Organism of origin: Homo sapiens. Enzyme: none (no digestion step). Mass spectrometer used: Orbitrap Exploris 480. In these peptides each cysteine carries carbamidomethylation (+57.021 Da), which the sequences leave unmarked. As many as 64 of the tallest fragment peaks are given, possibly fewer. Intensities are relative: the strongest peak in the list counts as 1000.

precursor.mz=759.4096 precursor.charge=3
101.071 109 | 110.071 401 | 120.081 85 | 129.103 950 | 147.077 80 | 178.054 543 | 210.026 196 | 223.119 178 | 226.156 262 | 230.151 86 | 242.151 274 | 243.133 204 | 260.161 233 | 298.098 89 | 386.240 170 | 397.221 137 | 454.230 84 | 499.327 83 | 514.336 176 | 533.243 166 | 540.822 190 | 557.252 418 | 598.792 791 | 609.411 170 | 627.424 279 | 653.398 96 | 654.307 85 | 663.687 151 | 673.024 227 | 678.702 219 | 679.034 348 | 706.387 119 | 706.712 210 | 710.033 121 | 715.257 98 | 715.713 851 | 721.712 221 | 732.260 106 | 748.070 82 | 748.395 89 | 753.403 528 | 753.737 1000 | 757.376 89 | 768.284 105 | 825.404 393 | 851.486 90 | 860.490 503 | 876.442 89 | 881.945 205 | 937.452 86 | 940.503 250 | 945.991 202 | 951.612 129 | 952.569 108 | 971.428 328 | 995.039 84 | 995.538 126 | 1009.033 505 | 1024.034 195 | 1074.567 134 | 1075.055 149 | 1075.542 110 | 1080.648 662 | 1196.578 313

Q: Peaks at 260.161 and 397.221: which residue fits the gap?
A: The interval measures 137.060 and matches histidine (H), residue mass 137.059.

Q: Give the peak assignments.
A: 101.071 is imm Q, 110.071 is imm H, 226.156 is int(PK), 230.151 is b2, 242.151 is y2-H2O, 243.133 is y2-NH3, 260.161 is y2, 298.098 is int(CH), 386.240 is b4, 397.221 is y3, 454.230 is int(PGGLE), 514.336 is b5, 540.822 is b11++, 557.252 is y4, 598.792 is y10++, 609.411 is b6-H2O, 627.424 is b6, 653.398 is b13++, 654.307 is y11-H2O++, 753.403 is parent-H2O+++, 753.737 is parent-NH3+++, 825.404 is y15++, 851.486 is b17-H2O++, 860.490 is b17++, 881.945 is y16++, 940.503 is b18++, 945.991 is y17++, 951.612 is b10, 971.428 is y8, 995.538 is y18++, 1009.033 is b19++, 1024.034 is y19++, 1074.567 is y20++, 1080.648 is b11, 1196.578 is y10

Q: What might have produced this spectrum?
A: KTGVKLPGGLEPKGELDCHQL
Confidence in the match: secure
Next best: none

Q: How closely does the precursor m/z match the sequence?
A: Theoretical m/z 759.4071; mass error +3.3 ppm.

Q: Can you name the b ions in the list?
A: b2, b4, b5, b6, b10, b11, b13, b17, b18 and b19.

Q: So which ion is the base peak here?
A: The peak at m/z 753.737 is assigned to parent-NH3+++, which represents the whole peptide after loss of ammonia.

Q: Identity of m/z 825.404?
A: That's y15++ at m/z 825.404, in other words the last 15 residues (PGGLEPKGELDCHQL), charge 2+.